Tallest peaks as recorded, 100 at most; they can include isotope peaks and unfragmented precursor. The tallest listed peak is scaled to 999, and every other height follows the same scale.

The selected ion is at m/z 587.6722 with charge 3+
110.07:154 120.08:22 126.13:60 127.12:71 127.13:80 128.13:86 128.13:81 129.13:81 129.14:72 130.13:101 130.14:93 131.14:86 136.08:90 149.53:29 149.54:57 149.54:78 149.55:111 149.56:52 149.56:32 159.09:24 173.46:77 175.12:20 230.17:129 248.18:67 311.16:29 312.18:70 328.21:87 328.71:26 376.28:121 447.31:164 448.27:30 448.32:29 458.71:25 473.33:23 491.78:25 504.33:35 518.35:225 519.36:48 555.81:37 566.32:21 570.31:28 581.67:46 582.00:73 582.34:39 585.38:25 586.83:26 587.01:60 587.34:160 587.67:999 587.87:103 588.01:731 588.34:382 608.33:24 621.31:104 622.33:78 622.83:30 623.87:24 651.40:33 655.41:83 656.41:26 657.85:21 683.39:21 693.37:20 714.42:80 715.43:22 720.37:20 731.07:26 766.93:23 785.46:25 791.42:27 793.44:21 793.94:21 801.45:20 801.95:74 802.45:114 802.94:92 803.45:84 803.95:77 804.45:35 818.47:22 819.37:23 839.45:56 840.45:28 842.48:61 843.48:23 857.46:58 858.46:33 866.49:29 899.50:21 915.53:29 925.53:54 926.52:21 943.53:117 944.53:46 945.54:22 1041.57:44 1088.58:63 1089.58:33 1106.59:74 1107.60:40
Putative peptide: [TMT6plex]-ELLEAGTYHAAK[TMT6plex]
Conf.: very strong, 99%
Other possibilities: none
Bonds covered: 9 of 11
Protein match: Adenosine deaminase domain-containing protein 1 (ADAD1, Q96M93)
Taxon: Homo sapiens
Precursor neutral mass: 1759.995 Da
Peak annotations:
parent+++: 587.67
parent+++ isotope: 588.01
parent+++ 2nd isotope: 588.34
y3: 518.35
y2: 447.31
imm H: 110.07
whole tag: 230.17
y1: 376.28
b7: 943.53
reporter: 130.13
reporter: 130.14
imm Y: 136.08
y4++: 328.21
reporter: 128.13
reporter: 131.14
y4: 655.41
reporter: 129.13
reporter: 128.13
b4: 714.42
reporter: 127.13
b9++: 622.33
b8: 1106.59
parent-H2O+++ isotope: 582.00
reporter: 129.14
reporter: 127.12
b8-H2O: 1088.58
b6: 842.48
reporter: 126.13
b7-H2O: 925.53
y3 isotope: 519.36
b7 isotope: 944.53
parent-H2O+++: 581.67
b8 isotope: 1107.60
parent-H2O+++ 2nd isotope: 582.34
b8-H2O isotope: 1089.58
b9++ isotope: 622.83
y2 isotope: 448.32
a7: 915.53
y4 isotope: 656.41
y4++ isotope: 328.71
b3: 585.38
b5: 785.46
b6 isotope: 843.48
b7 2nd isotope: 945.54
b4 isotope: 715.43
y5: 818.47
b10++: 657.85
b7-H2O isotope: 926.52
b11++: 693.37
y5-NH3: 801.45

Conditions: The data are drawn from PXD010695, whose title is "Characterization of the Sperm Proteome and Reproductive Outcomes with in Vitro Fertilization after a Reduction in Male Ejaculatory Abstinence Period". Species: Homo sapiens. Sample details: material: sperm from semen; clinical group: normal. Proteins were proteolysed with trypsin. Peptides were fragmented with HCD and the spectra were recorded on Orbitrap Fusion.